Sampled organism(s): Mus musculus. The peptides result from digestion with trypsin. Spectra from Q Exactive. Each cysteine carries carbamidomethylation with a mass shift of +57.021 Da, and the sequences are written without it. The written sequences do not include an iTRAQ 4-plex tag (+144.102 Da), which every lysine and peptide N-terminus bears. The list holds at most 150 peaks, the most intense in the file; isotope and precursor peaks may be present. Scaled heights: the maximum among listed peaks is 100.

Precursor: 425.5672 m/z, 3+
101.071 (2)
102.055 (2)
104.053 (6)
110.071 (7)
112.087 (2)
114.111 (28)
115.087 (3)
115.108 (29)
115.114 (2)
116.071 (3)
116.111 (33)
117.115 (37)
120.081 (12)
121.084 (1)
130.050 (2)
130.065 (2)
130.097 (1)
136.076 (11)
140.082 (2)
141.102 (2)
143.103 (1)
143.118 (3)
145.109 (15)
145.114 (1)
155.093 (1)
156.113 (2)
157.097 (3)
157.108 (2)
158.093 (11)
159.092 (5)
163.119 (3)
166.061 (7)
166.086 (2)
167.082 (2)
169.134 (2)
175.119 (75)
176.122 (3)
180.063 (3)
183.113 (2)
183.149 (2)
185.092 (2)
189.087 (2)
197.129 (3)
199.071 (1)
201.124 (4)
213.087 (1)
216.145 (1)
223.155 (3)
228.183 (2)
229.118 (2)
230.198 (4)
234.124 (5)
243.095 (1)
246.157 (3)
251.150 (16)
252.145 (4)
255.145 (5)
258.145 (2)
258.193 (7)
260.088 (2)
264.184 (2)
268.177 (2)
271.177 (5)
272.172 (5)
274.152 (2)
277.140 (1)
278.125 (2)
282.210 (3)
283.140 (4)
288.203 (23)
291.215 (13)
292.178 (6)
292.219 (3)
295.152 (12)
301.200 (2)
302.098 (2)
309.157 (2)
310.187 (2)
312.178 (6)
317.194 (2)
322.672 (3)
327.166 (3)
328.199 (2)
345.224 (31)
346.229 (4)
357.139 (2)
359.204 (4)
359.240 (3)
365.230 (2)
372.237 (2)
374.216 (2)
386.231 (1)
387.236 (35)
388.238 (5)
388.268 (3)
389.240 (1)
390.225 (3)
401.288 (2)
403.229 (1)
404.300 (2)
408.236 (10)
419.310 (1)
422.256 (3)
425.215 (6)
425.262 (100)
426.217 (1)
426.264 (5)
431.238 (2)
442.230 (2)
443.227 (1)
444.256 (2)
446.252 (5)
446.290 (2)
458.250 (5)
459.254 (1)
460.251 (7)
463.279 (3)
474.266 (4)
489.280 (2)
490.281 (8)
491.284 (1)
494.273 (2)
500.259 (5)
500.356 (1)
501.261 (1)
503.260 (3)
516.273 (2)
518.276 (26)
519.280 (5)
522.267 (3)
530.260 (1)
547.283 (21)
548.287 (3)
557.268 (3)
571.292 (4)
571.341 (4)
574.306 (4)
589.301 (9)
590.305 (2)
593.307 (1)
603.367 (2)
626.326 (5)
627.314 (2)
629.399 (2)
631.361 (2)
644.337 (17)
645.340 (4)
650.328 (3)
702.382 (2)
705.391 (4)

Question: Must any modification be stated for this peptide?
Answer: Negative.

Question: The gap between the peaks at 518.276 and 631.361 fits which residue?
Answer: Observed 113.085, residue mass 113.084, matched to leucine or isoleucine (L/I).

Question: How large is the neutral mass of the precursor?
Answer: Applying (m/z − 1.00728) × 3 yields 1273.680 Da.

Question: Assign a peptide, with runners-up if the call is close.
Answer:
* IEMLPSDGLR [0.99]

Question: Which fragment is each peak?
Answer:
ion	m/z
y1	175.119
y2	288.203
y3	345.224
y4	460.251
y5	547.283
y6	644.337
y6(2+)	322.672
b1	258.193
b2	387.236
b3	518.276
b4	631.361
y1-H2O	157.108
y1-NH3	158.093
y2-NH3	271.177
y3-NH3	328.199
y4-NH3	443.227
y5-NH3	530.260
y6-H2O	626.326
y6-NH3	627.314
a1	230.198
a2	359.240
a3	490.281
a4	603.367
internal PS-CO	157.097
internal PS-H2O	167.082
internal PS	185.092
internal SDG	260.088
internal PSDG	357.139
immonium E	102.055
immonium M	104.053
immonium R-NH3	112.087
whole tag	145.109
reporter	114.111
reporter	115.108
reporter	115.114
reporter	116.111
reporter	117.115
y1 isotope	176.122
y3 isotope	346.229
b2 isotope	388.238
b2 2nd isotope	389.240
a3 isotope	491.284
b3 isotope	519.280
y5 isotope	548.287
y6 isotope	645.340

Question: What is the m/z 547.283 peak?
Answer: The peak at m/z 547.283 is assigned to y5, which represents the last 5 residues (SDGLR), charge 1+.

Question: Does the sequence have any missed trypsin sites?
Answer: No.

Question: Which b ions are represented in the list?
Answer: b1, b2, b3 and b4.